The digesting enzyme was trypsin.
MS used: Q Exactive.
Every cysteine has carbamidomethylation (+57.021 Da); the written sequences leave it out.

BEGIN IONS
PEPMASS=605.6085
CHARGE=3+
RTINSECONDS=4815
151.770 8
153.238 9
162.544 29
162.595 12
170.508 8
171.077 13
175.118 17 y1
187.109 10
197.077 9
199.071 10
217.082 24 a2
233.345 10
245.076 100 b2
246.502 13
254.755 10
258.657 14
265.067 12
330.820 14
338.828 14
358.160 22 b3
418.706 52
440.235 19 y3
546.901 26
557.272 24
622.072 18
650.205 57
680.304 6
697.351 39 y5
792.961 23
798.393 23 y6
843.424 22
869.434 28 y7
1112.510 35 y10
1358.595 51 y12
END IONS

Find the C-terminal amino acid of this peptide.
Arginine, written R.

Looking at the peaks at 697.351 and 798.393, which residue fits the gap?
For a gap of 101.042, the match is threonine (T), with residue mass 101.048.

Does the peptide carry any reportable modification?
None.

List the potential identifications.
DELVDMGGEATAWHQR (high)

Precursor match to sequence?
Calculated m/z 605.6091 implies an error of -0.9 ppm.